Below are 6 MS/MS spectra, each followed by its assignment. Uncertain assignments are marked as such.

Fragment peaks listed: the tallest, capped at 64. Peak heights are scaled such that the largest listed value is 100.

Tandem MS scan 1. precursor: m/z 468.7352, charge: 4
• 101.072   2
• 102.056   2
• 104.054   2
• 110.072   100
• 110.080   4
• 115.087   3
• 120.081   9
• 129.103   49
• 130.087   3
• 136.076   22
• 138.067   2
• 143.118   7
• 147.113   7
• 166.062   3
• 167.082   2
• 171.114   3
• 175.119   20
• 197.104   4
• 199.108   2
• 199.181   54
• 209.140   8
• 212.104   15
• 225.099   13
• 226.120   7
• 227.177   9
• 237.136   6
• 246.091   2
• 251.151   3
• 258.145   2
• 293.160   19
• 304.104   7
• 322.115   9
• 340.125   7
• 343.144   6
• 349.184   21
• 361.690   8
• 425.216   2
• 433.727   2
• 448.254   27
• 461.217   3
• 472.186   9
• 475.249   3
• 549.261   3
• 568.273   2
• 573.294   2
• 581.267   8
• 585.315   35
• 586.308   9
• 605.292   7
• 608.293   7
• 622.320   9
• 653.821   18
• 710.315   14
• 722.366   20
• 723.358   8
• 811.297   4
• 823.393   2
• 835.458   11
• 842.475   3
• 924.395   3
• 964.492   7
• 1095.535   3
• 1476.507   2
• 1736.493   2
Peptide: LIDSHPNMELHHVSSR
Posterior probability: 0.99
Explained peaks:
• 101.072   2 unknown
• 102.056   2 immonium E
• 104.054   2 immonium M
• 110.072   100 immonium H
• 110.080   4 unknown
• 115.087   3 unknown
• 120.081   9 unknown
• 129.103   49 unknown
• 130.087   3 unknown
• 136.076   22 unknown
• 138.067   2 unknown
• 143.118   7 unknown
• 147.113   7 unknown
• 166.062   3 unknown
• 167.082   2 unknown
• 171.114   3 unknown
• 175.119   20 y1
• 197.104   4 SH-CO internal
• 199.108   2 unknown
• 199.181   54 a2
• 209.140   8 HV-CO internal
• 212.104   15 PN internal
• 225.099   13 SH internal
• 226.120   7 unknown
• 227.177   9 b2
• 237.136   6 HV internal
• 246.091   2 NM internal
• 251.151   3 LH internal
• 258.145   2 unknown
• 293.160   19 y5(2+)
• 304.104   7 unknown
• 322.115   9 DSH-H2O internal
• 340.125   7 DSH internal
• 343.144   6 PNM internal
• 349.184   21 y3
• 361.690   8 y6(2+)
• 425.216   2 unknown
• 433.727   2 unknown
• 448.254   27 y4
• 461.217   3 unknown
• 472.186   9 PNME internal
• 475.249   3 unknown
• 549.261   3 y14(3+)
• 568.273   2 y5-NH3
• 573.294   2 unknown
• 581.267   8 unknown
• 585.315   35 y5
• 586.308   9 unknown
• 605.292   7 y10(2+)
• 608.293   7 unknown
• 622.320   9 unknown
• 653.821   18 y11(2+)
• 710.315   14 unknown
• 722.366   20 y6
• 723.358   8 unknown
• 811.297   4 unknown
• 823.393   2 y14(2+)
• 835.458   11 y7
• 842.475   3 unknown
• 924.395   3 unknown
• 964.492   7 y8
• 1095.535   3 y9
• 1476.507   2 unknown
• 1736.493   2 unknown

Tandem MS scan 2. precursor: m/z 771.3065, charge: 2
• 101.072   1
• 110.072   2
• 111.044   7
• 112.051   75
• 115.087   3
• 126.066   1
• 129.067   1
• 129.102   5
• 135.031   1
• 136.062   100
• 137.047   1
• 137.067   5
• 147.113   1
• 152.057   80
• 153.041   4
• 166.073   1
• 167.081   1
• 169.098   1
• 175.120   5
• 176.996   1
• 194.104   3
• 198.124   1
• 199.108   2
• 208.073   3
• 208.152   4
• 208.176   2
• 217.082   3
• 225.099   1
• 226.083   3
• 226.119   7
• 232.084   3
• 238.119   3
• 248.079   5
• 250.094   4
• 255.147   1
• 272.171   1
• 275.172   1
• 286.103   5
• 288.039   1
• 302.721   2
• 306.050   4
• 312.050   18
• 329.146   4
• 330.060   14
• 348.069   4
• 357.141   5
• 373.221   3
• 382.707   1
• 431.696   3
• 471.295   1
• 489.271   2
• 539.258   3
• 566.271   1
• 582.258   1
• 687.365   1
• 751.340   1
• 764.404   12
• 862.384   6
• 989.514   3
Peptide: SES[+79.9663]APQPPQS[+79.9663]PTR
Posterior probability: 0.75
Other possibilities: S[+79.9663]ESAPQPPQS[+79.9663]PTR, 0.10
Localization is not certain.
Explained peaks under the best match:
• 101.072   1 immonium Q
• 110.072   2 unknown
• 111.044   7 unknown
• 112.051   75 unknown
• 115.087   3 unknown
• 126.066   1 unknown
• 129.067   1 unknown
• 129.102   5 unknown
• 135.031   1 unknown
• 136.062   100 unknown
• 137.047   1 unknown
• 137.067   5 unknown
• 147.113   1 unknown
• 152.057   80 unknown
• 153.041   4 unknown
• 166.073   1 unknown
• 167.081   1 unknown
• 169.098   1 unknown
• 175.120   5 y1
• 176.996   1 unknown
• 194.104   3 unknown
• 198.124   1 unknown
• 199.108   2 unknown
• 208.073   3 unknown
• 208.152   4 unknown
• 208.176   2 unknown
• 217.082   3 b2
• 225.099   1 unknown
• 226.083   3 unknown
• 226.119   7 unknown
• 232.084   3 unknown
• 238.119   3 unknown
• 248.079   5 unknown
• 250.094   4 unknown
• 255.147   1 unknown
• 272.171   1 unknown
• 275.172   1 unknown
• 286.103   5 b3-H3PO4
• 288.039   1 unknown
• 302.721   2 unknown
• 306.050   4 unknown
• 312.050   18 unknown
• 329.146   4 unknown
• 330.060   14 unknown
• 348.069   4 unknown
• 357.141   5 b4-H3PO4
• 373.221   3 y3
• 382.707   1 y7-H3PO4(2+)
• 431.696   3 y7(2+)
• 471.295   1 unknown
• 489.271   2 unknown
• 539.258   3 unknown
• 566.271   1 unknown
• 582.258   1 b6-H3PO4
• 687.365   1 unknown
• 751.340   1 unknown
• 764.404   12 y7-H3PO4
• 862.384   6 y7
• 989.514   3 y9-H3PO4

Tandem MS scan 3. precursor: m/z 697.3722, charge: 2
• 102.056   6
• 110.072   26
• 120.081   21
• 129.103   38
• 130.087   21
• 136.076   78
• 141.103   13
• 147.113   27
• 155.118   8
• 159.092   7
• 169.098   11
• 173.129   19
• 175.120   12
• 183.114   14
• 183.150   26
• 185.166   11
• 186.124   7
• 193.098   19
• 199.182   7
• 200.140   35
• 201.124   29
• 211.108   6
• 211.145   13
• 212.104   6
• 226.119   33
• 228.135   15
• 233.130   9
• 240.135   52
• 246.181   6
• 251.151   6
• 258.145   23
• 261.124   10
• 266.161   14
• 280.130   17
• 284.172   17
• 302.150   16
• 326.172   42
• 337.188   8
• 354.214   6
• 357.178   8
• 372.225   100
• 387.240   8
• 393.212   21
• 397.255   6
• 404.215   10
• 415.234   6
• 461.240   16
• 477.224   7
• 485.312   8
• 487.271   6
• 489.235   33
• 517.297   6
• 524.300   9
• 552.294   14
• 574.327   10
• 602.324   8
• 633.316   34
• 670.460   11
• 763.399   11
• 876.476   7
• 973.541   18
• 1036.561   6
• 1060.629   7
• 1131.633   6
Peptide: ISGYPLDYIPQK
Posterior probability: 0.99
Explained peaks:
• 102.056   6 unknown
• 110.072   26 unknown
• 120.081   21 unknown
• 129.103   38 y1-H2O
• 130.087   21 y1-NH3
• 136.076   78 immonium Y
• 141.103   13 unknown
• 147.113   27 y1
• 155.118   8 unknown
• 159.092   7 unknown
• 169.098   11 unknown
• 173.129   19 a2
• 175.120   12 unknown
• 183.114   14 b2-H2O
• 183.150   26 unknown
• 185.166   11 unknown
• 186.124   7 unknown
• 193.098   19 unknown
• 199.182   7 unknown
• 200.140   35 unknown
• 201.124   29 b2
• 211.108   6 unknown
• 211.145   13 unknown
• 212.104   6 unknown
• 226.119   33 unknown
• 228.135   15 unknown
• 233.130   9 unknown
• 240.135   52 b3-H2O
• 246.181   6 unknown
• 251.151   6 unknown
• 258.145   23 b3
• 261.124   10 unknown
• 266.161   14 unknown
• 280.130   17 unknown
• 284.172   17 unknown
• 302.150   16 unknown
• 326.172   42 PLD internal
• 337.188   8 unknown
• 354.214   6 y3-H2O
• 357.178   8 unknown
• 372.225   100 y3
• 387.240   8 unknown
• 393.212   21 unknown
• 397.255   6 unknown
• 404.215   10 unknown
• 415.234   6 unknown
• 461.240   16 unknown
• 477.224   7 unknown
• 485.312   8 y4
• 487.271   6 y8(2+)
• 489.235   33 YPLD internal
• 517.297   6 unknown
• 524.300   9 unknown
• 552.294   14 unknown
• 574.327   10 unknown
• 602.324   8 unknown
• 633.316   34 unknown
• 670.460   11 unknown
• 763.399   11 y6
• 876.476   7 y7
• 973.541   18 y8
• 1036.561   6 unknown
• 1060.629   7 unknown
• 1131.633   6 unknown

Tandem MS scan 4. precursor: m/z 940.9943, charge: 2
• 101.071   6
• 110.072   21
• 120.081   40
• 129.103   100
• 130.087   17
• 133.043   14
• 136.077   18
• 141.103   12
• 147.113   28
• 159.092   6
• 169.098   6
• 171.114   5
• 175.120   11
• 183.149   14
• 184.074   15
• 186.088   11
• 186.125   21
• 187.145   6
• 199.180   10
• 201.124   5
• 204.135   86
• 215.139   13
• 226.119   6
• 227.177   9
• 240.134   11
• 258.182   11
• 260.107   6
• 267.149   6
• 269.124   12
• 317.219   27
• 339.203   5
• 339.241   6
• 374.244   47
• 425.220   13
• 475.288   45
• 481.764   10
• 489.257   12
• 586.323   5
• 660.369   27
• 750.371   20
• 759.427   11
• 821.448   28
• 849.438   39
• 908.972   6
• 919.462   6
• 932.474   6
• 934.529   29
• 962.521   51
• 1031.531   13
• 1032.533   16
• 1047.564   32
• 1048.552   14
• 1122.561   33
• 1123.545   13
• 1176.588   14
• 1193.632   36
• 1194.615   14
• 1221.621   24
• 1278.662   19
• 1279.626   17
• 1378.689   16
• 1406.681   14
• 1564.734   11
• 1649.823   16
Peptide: RGFQFNVIC[+57.0215]VGQTGLGK
Posterior probability: 0.99
Explained peaks:
• 101.071   6 immonium Q
• 110.072   21 unknown
• 120.081   40 immonium F
• 129.103   100 y1-H2O
• 130.087   17 y1-NH3
• 133.043   14 immonium C(cam)
• 136.077   18 unknown
• 141.103   12 unknown
• 147.113   28 y1
• 159.092   6 unknown
• 169.098   6 unknown
• 171.114   5 GL internal
• 175.120   11 unknown
• 183.149   14 unknown
• 184.074   15 unknown
• 186.088   11 GQ internal
• 186.125   21 y2-H2O
• 187.145   6 unknown
• 199.180   10 unknown
• 201.124   5 unknown
• 204.135   86 y2
• 215.139   13 unknown
• 226.119   6 unknown
• 227.177   9 unknown
• 240.134   11 unknown
• 258.182   11 unknown
• 260.107   6 C[+57.0215]V internal
• 267.149   6 unknown
• 269.124   12 unknown
• 317.219   27 y3
• 339.203   5 unknown
• 339.241   6 unknown
• 374.244   47 y4
• 425.220   13 unknown
• 475.288   45 y5
• 481.764   10 b8(2+)
• 489.257   12 b4
• 586.323   5 y6-NH3
• 660.369   27 y7
• 750.371   20 b6
• 759.427   11 unknown
• 821.448   28 a7
• 849.438   39 b7
• 908.972   6 unknown
• 919.462   6 y9
• 932.474   6 precursor-NH3(2+)
• 934.529   29 a8
• 962.521   51 b8
• 1031.531   13 unknown
• 1032.533   16 unknown
• 1047.564   32 unknown
• 1048.552   14 unknown
• 1122.561   33 b9
• 1123.545   13 unknown
• 1176.588   14 unknown
• 1193.632   36 a10
• 1194.615   14 unknown
• 1221.621   24 b10
• 1278.662   19 unknown
• 1279.626   17 unknown
• 1378.689   16 unknown
• 1406.681   14 unknown
• 1564.734   11 unknown
• 1649.823   16 unknown

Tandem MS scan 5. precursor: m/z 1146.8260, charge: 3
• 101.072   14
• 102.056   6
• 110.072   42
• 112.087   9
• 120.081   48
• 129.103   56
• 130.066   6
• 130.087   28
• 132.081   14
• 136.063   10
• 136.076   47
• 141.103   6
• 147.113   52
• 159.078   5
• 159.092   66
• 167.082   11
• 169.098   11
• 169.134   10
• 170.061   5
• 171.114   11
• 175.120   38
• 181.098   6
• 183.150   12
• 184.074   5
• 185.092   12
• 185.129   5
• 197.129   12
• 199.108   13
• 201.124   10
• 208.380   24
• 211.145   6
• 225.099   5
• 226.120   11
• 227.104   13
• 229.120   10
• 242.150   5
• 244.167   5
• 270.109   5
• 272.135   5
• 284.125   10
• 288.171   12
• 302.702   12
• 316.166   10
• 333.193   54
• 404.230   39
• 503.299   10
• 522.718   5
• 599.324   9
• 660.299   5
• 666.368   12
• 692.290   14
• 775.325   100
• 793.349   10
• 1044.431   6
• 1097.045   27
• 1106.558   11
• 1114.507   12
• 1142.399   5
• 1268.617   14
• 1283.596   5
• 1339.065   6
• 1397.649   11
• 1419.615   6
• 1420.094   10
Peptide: DRTGMMT[+79.9663]PGDFASLQESHEGLSTEDYVAWK
Posterior probability: 0.90
Explained peaks:
• 101.072   14 immonium Q
• 102.056   6 immonium E
• 110.072   42 immonium H
• 112.087   9 immonium R-NH3
• 120.081   48 immonium F
• 129.103   56 y1-H2O
• 130.066   6 unknown
• 130.087   28 y1-NH3
• 132.081   14 unknown
• 136.063   10 unknown
• 136.076   47 immonium Y
• 141.103   6 unknown
• 147.113   52 y1
• 159.078   5 TG internal
• 159.092   66 immonium W
• 167.082   11 unknown
• 169.098   11 unknown
• 169.134   10 unknown
• 170.061   5 unknown
• 171.114   11 GL internal
• 175.120   38 unknown
• 181.098   6 unknown
• 183.150   12 unknown
• 184.074   5 unknown
• 185.092   12 unknown
• 185.129   5 unknown
• 197.129   12 unknown
• 199.108   13 unknown
• 201.124   10 SL internal
• 208.380   24 unknown
• 211.145   6 unknown
• 225.099   5 SH internal
• 226.120   11 unknown
• 227.104   13 unknown
• 229.120   10 unknown
• 242.150   5 LQ internal
• 244.167   5 unknown
• 270.109   5 PGD internal
• 272.135   5 b2
• 284.125   10 unknown
• 288.171   12 unknown
• 302.702   12 unknown
• 316.166   10 y2-NH3
• 333.193   54 y2
• 404.230   39 y3
• 503.299   10 y4
• 522.718   5 b10-H3PO4(2+)
• 599.324   9 unknown
• 660.299   5 unknown
• 666.368   12 y5
• 692.290   14 b6
• 775.325   100 b7-H3PO4
• 793.349   10 unknown
• 1044.431   6 b10-H3PO4
• 1097.045   27 unknown
• 1106.558   11 unknown
• 1114.507   12 unknown
• 1142.399   5 b10
• 1268.617   14 y11
• 1283.596   5 y23(2+)
• 1339.065   6 unknown
• 1397.649   11 y12
• 1419.615   6 b26-H3PO4(2+)
• 1420.094   10 unknown

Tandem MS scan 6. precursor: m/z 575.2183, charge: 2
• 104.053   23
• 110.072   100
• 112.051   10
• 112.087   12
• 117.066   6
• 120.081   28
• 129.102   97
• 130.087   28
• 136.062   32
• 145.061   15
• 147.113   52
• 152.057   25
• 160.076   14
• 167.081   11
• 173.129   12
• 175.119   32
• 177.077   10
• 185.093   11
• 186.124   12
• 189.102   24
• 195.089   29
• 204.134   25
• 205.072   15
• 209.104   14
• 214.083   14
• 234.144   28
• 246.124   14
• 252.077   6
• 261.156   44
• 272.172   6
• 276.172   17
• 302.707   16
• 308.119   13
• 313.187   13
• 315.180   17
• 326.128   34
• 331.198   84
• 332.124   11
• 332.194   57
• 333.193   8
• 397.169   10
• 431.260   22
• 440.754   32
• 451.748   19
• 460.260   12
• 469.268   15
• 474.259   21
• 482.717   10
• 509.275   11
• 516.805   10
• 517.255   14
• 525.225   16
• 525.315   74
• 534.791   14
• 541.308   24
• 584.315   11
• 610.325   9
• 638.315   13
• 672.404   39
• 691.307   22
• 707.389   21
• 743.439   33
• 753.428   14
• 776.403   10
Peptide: SGS[+79.9663]FDNMPSK
Posterior probability: 0.98
Explained peaks:
• 104.053   23 immonium M
• 110.072   100 unknown
• 112.051   10 unknown
• 112.087   12 unknown
• 117.066   6 a2
• 120.081   28 immonium F
• 129.102   97 y1-H2O
• 130.087   28 y1-NH3
• 136.062   32 unknown
• 145.061   15 b2
• 147.113   52 y1
• 152.057   25 unknown
• 160.076   14 unknown
• 167.081   11 unknown
• 173.129   12 unknown
• 175.119   32 unknown
• 177.077   10 unknown
• 185.093   11 unknown
• 186.124   12 unknown
• 189.102   24 unknown
• 195.089   29 unknown
• 204.134   25 unknown
• 205.072   15 unknown
• 209.104   14 unknown
• 214.083   14 b3-H3PO4
• 234.144   28 y2
• 246.124   14 unknown
• 252.077   6 unknown
• 261.156   44 unknown
• 272.172   6 unknown
• 276.172   17 unknown
• 302.707   16 unknown
• 308.119   13 unknown
• 313.187   13 y3-H2O
• 315.180   17 unknown
• 326.128   34 unknown
• 331.198   84 y3
• 332.124   11 unknown
• 332.194   57 unknown
• 333.193   8 unknown
• 397.169   10 unknown
• 431.260   22 unknown
• 440.754   32 unknown
• 451.748   19 unknown
• 460.260   12 unknown
• 469.268   15 unknown
• 474.259   21 unknown
• 482.717   10 y9-H3PO4(2+)
• 509.275   11 unknown
• 516.805   10 unknown
• 517.255   14 unknown
• 525.225   16 unknown
• 525.315   74 unknown
• 534.791   14 unknown
• 541.308   24 unknown
• 584.315   11 unknown
• 610.325   9 unknown
• 638.315   13 unknown
• 672.404   39 unknown
• 691.307   22 y6
• 707.389   21 unknown
• 743.439   33 unknown
• 753.428   14 unknown
• 776.403   10 unknown

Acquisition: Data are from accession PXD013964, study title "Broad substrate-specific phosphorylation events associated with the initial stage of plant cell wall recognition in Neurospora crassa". Biological source: Neurospora crassa. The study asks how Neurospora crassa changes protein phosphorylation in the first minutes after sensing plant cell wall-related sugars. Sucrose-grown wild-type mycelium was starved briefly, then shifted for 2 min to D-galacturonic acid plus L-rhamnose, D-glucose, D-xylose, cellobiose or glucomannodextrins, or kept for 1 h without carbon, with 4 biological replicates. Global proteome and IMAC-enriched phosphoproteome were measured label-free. Enzymatic digestion was performed using trypsin. Analysis was carried out on Q Exactive.